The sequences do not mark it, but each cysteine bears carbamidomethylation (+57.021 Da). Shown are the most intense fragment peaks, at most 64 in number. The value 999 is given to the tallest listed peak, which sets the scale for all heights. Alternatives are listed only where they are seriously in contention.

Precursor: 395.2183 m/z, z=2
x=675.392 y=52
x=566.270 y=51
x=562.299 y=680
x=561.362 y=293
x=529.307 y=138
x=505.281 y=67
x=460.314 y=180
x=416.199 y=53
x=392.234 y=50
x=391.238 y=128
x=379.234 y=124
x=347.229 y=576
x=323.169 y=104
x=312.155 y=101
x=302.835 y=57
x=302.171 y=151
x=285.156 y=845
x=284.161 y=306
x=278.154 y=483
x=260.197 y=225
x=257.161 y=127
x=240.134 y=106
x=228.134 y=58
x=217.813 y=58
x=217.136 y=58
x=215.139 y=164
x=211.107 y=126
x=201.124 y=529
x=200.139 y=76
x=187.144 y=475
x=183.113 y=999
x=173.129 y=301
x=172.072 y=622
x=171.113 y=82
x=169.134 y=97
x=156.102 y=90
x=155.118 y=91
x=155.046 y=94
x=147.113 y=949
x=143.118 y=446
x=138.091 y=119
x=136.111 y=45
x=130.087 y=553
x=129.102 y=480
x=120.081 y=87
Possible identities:
#1 GGLGNLMK [very strong]
Modifications: none; Monoisotopic mass: 788.4215 Da; Explained intensity: 40%; Cleavages seen: 6 of 7; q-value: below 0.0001; Protein match: Nucleoid-associated protein PMI0140 (PMI0140, B4EU78); Location: 5-12; Precursor neutral mass: 788.422 Da; Residues whose order the peaks leave open: none
Fragment ions: y1-H2O+ (129.102), y1-NH3+ (130.087), y1+ (147.113), a3+ (200.139), b3+ (228.134), a4+ (257.161), y2+ (278.154), b4+ (285.156), y3+ (391.238), int GNLM (416.199), y4+ (505.281), y5+ (562.299), y6+ (675.392)

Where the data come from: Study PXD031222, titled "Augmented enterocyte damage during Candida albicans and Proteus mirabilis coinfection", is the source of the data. Species in the dataset: Candida albicans and Proteus mirabilis HI4320. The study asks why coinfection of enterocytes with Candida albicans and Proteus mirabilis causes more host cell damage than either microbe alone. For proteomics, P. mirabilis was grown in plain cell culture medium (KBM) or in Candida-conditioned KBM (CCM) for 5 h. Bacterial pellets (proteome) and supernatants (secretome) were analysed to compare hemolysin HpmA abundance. Sample details: strain: HI4320; medium: KBM cell culture medium; treatment: none (unconditioned medium); time: 5 h. Protease for the digest: trypsin. What were the spectra measured on? Q Exactive HF.